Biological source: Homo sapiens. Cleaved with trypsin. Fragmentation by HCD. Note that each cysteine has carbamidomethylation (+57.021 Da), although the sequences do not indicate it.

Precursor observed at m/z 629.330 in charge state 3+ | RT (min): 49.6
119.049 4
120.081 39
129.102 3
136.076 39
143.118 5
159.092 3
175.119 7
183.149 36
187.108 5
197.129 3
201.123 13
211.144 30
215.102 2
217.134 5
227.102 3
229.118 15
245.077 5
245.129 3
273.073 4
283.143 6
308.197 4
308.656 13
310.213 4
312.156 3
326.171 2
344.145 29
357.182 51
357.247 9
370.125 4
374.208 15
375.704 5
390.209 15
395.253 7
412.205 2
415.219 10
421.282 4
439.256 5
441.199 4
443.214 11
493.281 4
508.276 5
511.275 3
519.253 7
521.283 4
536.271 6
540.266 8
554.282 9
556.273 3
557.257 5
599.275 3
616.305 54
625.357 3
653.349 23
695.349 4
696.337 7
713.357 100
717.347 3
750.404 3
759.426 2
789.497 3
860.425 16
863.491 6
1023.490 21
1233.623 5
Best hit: VEDVPIPIYFPPESQR
Conf.: almost certain
Calculated monoisotopic mass: 1884.9622 Da | Taxon: Homo sapiens | Residues the ladder does not order: V1-E2, S14-Q15
Peak annotations:
713.36,y6
616.31,y5
357.18,y6²⁺
120.08,imm F
136.08,imm Y
183.15,int(PI-CO)
211.14,int(PI)
344.15,b3
653.35,b6
1023.49,y8
860.43,y7
390.21,y3
374.21,int(PIY)
229.12,b2
201.12,a2
308.66,y5²⁺
443.21,b4
415.22,a4
540.27,b5
175.12,y1
519.25,y4
696.34,y6-NH3
863.49,b8
245.08,int(ED)
187.11,int(DV-CO)
217.13,int(FP-CO)
1233.62,y10
695.35,y6-H2O
441.20,int(EDVP)
310.21,int(VPI)
421.28,int(PIPI)
308.20,int(PIP)
750.40,b7
245.13,int(FP)
625.36,a6
197.13,int(VP)
599.28,y5-NH3
227.10,int(PE)
312.16,int(DVP)
215.10,int(DV)